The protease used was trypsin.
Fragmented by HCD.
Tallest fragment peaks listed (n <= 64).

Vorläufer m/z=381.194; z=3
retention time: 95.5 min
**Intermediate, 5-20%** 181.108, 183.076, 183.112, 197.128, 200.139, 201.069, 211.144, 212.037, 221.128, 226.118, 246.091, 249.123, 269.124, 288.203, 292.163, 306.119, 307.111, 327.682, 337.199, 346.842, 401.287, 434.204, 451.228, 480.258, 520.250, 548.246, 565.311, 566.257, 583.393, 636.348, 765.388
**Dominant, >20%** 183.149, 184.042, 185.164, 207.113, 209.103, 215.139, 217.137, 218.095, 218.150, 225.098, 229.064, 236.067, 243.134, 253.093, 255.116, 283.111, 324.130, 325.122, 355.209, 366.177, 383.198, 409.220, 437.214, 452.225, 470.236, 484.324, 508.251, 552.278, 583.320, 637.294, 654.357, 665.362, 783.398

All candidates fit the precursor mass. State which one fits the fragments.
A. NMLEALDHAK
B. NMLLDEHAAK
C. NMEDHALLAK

A
Totals of matched b and y ions: 9 for A, 3 for B and 2 for C.

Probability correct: 0.99
Matched peaks: y2-H2O = 200.139, a2 = 218.095, y2 = 218.150, b2-NH3 = 229.064, b2 = 246.091, y5^2+ = 292.163, internal-DHA = 324.130, y6^2+ = 327.682, y3-H2O = 337.199, y3 = 355.209, internal-LDH = 366.177, y7-H2O^2+ = 383.198, internal-ALDH = 437.214, y4-H2O = 452.225, y4 = 470.236, y5-H2O = 565.311, y5 = 583.320, y6-H2O = 636.348, y6 = 654.357, y7-H2O = 765.388, y7 = 783.398